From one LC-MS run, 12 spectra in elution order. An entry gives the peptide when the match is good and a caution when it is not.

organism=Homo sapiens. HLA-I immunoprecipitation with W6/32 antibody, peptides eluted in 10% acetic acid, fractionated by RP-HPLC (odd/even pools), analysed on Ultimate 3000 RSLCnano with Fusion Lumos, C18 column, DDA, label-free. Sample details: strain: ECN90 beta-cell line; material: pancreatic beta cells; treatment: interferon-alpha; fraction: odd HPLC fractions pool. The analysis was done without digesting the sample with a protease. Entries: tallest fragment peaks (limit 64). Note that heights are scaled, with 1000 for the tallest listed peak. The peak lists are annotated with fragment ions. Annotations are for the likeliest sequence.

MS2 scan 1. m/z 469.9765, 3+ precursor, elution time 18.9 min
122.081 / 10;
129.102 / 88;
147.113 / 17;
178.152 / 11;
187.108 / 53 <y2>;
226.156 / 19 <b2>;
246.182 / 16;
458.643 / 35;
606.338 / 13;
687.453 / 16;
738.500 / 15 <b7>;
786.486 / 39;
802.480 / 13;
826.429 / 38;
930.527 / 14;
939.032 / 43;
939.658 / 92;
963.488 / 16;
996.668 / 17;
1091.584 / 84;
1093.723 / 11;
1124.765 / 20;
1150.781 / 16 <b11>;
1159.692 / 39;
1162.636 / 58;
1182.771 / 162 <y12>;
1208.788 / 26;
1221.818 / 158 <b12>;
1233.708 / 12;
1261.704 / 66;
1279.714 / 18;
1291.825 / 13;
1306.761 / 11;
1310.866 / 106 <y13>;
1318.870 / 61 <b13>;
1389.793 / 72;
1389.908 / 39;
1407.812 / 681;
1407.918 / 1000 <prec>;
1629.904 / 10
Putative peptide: PKGKKAKGKKVAPA
Probability correct: 90%

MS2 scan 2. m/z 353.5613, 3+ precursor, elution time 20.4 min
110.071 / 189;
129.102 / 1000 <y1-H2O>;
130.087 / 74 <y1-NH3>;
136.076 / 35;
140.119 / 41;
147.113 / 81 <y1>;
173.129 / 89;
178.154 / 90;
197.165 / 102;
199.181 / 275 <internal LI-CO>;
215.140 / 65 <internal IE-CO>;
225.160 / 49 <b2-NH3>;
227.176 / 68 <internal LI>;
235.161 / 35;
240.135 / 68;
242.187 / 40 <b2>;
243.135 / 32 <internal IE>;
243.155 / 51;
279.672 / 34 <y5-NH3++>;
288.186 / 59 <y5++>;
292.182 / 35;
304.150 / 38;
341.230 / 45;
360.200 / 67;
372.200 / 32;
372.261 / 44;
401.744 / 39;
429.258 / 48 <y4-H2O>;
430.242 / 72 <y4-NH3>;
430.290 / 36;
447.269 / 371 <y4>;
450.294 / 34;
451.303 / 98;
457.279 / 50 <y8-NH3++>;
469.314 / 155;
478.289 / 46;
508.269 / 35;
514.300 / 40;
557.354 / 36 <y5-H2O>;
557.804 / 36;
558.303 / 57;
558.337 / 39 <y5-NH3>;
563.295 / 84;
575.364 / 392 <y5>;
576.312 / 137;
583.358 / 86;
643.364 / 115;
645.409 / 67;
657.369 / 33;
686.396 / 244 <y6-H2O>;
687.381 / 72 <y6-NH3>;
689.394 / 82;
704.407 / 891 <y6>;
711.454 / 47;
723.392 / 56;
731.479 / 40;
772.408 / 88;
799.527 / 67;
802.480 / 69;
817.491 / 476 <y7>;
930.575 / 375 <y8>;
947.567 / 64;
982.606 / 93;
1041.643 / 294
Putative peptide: KLIEKSRGK
Probability correct: 99%

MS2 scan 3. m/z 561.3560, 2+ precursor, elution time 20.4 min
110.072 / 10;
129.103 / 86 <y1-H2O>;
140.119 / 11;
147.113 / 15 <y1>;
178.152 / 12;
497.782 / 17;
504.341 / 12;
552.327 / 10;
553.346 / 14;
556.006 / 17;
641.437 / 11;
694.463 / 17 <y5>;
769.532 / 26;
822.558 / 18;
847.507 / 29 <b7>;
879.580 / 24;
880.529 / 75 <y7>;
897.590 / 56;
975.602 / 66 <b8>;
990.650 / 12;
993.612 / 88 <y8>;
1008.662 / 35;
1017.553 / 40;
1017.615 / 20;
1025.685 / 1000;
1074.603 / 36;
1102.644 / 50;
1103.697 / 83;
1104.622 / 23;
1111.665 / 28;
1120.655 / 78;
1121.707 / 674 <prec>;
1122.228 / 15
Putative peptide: KLADKYKKK
Probability correct: 65%
Other candidates: KIDAKYKKK, probability 25%
Another sequence also explains some of the peaks.

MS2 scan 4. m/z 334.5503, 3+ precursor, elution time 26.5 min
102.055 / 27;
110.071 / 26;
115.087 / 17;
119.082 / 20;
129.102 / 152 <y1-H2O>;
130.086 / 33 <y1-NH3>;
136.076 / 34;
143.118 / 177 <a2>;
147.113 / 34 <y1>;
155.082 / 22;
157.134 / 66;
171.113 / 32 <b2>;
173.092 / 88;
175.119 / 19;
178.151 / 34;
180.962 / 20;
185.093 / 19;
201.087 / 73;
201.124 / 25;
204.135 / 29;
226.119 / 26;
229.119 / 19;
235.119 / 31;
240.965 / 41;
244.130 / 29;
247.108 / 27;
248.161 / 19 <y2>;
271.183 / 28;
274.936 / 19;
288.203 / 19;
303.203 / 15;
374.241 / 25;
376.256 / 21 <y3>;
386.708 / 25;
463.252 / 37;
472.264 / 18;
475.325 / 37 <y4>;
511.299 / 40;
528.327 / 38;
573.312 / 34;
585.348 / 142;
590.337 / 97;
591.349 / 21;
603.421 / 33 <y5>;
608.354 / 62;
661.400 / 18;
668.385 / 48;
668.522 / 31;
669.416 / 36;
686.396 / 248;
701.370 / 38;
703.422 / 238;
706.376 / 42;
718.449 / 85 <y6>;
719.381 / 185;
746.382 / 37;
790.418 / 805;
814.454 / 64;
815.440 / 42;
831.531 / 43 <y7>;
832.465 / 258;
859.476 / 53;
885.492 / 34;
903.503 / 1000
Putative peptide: AVLDKVKTK
Probability correct: 90%

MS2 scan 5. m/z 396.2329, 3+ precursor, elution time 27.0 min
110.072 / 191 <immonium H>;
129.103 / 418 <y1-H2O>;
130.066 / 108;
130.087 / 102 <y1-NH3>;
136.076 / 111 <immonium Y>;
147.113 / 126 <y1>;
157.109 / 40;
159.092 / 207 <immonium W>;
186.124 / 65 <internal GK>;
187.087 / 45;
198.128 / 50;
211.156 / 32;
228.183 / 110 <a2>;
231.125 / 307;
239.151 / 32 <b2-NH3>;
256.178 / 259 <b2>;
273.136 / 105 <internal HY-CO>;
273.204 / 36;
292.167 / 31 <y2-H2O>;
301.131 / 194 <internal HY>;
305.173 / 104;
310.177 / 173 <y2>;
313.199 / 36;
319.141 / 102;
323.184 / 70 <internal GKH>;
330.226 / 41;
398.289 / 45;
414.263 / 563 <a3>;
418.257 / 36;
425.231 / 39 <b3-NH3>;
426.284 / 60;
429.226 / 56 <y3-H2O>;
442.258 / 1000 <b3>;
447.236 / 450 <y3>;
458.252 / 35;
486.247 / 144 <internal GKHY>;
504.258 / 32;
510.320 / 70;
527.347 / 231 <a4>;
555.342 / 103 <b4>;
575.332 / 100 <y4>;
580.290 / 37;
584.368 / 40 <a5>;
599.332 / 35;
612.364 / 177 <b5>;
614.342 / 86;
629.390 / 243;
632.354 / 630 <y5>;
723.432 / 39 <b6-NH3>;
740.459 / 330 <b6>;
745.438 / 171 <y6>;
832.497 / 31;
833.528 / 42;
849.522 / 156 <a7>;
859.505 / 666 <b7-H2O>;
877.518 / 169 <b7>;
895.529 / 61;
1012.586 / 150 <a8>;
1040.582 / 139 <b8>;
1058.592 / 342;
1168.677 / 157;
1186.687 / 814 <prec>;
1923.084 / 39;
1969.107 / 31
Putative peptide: RVWLGKHYK
Probability correct: 99%

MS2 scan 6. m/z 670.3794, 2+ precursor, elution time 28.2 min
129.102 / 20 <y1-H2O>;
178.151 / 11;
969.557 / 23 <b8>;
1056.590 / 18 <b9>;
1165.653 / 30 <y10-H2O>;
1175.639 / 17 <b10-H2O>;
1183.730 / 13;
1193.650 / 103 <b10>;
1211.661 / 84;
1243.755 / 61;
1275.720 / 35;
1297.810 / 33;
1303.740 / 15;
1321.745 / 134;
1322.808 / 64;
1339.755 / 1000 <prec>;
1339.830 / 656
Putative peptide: RTLMPEKLSHK
Probability correct: 90%

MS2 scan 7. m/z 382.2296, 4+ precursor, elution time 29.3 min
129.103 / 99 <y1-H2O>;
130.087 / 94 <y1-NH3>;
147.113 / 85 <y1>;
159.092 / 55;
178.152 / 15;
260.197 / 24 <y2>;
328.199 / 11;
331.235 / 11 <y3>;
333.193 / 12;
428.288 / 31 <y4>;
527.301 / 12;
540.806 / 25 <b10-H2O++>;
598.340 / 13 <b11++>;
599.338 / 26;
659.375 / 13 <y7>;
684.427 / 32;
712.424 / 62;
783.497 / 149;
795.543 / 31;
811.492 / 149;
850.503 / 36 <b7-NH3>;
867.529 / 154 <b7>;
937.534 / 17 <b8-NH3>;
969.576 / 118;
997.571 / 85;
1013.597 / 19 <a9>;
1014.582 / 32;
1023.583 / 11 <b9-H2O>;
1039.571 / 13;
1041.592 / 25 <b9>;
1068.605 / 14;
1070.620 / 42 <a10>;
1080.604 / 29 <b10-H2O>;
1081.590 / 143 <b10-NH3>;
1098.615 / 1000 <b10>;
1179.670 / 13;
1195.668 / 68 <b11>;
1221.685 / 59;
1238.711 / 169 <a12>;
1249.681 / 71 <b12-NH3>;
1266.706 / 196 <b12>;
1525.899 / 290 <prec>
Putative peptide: RLRRLGDSSGPALK
Probability correct: 90%

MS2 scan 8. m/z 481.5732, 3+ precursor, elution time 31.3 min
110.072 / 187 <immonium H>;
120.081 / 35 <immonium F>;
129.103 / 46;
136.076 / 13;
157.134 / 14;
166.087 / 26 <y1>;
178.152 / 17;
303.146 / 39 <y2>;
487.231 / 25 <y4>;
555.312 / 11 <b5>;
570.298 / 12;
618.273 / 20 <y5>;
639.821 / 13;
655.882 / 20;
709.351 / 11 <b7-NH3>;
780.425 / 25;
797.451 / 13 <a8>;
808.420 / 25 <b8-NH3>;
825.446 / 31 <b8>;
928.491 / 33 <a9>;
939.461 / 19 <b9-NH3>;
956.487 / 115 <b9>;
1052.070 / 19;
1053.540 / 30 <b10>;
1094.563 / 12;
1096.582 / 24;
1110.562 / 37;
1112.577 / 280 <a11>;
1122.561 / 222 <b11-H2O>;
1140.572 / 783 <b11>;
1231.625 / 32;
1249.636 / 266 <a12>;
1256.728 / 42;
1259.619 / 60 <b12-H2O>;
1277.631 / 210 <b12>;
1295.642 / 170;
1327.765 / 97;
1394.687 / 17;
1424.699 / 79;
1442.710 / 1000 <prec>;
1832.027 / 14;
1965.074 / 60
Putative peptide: GGRQRNGVMPSHF
Probability correct: 99%

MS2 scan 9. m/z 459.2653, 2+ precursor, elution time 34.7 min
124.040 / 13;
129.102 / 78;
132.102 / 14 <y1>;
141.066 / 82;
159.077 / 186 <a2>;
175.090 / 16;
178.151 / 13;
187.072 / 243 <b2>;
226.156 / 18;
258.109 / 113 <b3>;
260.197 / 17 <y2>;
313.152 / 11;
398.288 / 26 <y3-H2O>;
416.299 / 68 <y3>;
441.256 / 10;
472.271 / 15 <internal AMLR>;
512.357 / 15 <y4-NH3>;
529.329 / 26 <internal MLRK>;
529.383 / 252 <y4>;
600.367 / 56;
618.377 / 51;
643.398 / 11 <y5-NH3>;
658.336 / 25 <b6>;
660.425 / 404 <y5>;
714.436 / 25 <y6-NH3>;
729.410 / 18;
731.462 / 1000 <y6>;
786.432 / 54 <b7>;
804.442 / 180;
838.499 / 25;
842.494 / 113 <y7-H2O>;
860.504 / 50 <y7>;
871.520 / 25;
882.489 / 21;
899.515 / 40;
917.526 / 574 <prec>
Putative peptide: GEAMLRKI
Probability correct: 99%

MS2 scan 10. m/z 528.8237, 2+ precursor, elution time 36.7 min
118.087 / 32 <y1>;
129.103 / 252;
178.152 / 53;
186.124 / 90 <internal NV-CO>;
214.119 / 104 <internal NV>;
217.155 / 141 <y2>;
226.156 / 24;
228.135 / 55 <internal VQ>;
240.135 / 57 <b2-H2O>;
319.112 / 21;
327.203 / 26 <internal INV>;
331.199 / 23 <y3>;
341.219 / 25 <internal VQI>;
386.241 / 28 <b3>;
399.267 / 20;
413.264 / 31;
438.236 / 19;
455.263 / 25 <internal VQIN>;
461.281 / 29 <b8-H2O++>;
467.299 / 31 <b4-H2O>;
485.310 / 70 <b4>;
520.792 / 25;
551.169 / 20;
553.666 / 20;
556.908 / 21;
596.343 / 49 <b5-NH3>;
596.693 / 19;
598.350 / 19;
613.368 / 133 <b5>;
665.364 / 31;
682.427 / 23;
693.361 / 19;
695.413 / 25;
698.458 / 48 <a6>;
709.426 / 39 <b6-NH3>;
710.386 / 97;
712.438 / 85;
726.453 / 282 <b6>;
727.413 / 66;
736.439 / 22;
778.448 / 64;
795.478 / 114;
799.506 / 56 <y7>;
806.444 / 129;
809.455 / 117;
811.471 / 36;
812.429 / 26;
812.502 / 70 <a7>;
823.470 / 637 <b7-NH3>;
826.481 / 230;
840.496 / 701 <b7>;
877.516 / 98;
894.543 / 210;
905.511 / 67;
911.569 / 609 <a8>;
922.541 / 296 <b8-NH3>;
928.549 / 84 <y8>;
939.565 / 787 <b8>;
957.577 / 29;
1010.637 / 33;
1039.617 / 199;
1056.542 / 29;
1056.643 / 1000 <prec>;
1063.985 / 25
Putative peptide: KEKVQINVV
Probability correct: 99%

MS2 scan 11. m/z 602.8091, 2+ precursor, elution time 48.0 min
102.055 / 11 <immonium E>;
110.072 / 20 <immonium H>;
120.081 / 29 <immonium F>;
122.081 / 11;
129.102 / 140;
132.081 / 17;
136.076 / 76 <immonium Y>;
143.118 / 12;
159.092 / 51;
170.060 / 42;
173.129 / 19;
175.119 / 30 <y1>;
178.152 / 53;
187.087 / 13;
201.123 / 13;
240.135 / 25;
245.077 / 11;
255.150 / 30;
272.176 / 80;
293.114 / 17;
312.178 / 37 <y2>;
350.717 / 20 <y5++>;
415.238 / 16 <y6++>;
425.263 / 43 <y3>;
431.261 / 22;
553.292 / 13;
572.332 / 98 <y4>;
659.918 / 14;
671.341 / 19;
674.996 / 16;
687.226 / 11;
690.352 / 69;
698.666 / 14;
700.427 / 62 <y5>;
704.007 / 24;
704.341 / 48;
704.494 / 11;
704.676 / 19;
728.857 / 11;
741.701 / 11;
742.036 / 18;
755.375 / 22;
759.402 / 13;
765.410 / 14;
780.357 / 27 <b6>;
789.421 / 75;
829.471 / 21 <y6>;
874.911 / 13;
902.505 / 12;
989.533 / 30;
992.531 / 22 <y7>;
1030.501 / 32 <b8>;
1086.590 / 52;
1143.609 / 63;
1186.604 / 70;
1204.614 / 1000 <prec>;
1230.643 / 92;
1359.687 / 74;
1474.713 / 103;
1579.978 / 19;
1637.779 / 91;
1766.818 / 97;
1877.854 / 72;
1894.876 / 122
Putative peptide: [-17.0265]-QTYEKFLHR
Probability correct: 99%

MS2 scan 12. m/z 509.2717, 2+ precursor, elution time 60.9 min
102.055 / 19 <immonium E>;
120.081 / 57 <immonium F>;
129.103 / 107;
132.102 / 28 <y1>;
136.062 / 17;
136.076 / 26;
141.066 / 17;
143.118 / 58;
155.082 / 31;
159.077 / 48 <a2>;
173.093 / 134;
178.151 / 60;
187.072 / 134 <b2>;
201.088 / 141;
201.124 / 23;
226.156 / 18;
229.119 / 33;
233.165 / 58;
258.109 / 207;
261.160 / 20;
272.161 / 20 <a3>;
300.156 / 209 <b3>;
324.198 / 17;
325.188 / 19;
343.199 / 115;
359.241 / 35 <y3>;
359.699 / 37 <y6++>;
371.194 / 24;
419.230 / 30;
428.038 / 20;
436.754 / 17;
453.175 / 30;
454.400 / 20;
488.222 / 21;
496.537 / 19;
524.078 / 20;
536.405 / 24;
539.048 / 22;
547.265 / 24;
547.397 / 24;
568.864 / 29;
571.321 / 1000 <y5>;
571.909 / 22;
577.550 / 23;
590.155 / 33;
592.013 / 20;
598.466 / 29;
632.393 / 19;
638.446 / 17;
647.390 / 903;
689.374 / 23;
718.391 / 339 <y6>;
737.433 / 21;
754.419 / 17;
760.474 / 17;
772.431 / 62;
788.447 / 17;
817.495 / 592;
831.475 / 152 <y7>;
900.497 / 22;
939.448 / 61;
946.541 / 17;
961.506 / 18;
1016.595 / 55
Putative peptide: GELFPDRAL
Probability correct: 99%
Likely interfering peptide: AEGIPRIYV [z=2] - b2 201.088, b3 258.109, b4 371.194, y5 647.390, b7 737.433, y6 760.474, y7 817.495, b8 900.497, y8 946.541